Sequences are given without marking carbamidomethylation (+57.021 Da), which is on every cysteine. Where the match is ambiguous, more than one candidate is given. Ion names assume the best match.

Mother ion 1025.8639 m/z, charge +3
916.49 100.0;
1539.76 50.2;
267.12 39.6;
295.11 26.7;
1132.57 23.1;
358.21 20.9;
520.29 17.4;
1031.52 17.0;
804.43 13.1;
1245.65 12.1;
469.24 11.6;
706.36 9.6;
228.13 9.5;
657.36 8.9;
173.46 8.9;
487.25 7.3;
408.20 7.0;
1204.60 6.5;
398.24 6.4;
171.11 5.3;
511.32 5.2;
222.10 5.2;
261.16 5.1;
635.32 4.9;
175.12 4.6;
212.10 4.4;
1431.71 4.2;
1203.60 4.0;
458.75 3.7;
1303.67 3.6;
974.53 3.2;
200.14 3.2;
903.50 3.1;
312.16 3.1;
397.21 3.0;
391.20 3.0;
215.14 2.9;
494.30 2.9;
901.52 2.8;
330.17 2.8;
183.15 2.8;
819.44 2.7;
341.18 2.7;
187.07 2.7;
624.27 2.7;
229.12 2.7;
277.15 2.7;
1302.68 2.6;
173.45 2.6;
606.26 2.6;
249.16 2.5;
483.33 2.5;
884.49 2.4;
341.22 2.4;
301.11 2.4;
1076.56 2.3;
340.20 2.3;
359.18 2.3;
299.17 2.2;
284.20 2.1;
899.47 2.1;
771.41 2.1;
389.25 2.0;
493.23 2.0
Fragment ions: 261.16 [y2 +NK], 358.21 [y3 +P], 487.25 [y4 +E], 657.36 [y6 +GI], 804.43 [y7 +F], 903.50 [y8 +V], 974.53 [y9 +A], 1203.60 [y11 +ND], 1302.68 [y12 +V], 1431.71 [y13 +E], 171.11 [b2 +AV], 284.20 [b3 +L], 398.24 [b4 +N], 511.32 [b5 +I], 901.52 [b8 +YNL], 340.20 [y3-H2O], 341.18 [y3-NH3], 469.24 [y4-H2O], 494.30 [b5-NH3], 771.41 [b7-NH3], 884.49 [b8-NH3], 483.33 [a5], 299.17 [int(NLA)], 301.11 [int(NDA)], 312.16 [int(TVE-H2O)], 330.17 [int(TVE)], 341.22 [int(LNI)], 391.20 [int(NIY)], 397.21 [int(GIEP)], 1303.67 [y12 iso1]
Peptide: AVLNIYNLAGEQTGTVEVNDAVFGIEPNK
P(correct): 99%
Lower-ranked matches: none in contention
Chemical formula: C136H215N35O46; Precursor error: +4.5 ppm; Backbone bonds with an ion: 15 of 28; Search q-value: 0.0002

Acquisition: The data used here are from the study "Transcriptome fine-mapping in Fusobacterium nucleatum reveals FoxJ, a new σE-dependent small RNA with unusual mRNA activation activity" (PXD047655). The sample originates from Fusobacterium nucleatum subsp. nucleatum ATCC 23726. Experimental condition: strain: ATCC 23726; material: cells; genome: NZ_CP028109.1. The peptides result from digestion with trypsin. Instrument: Orbitrap Fusion (fragmentation by HCD).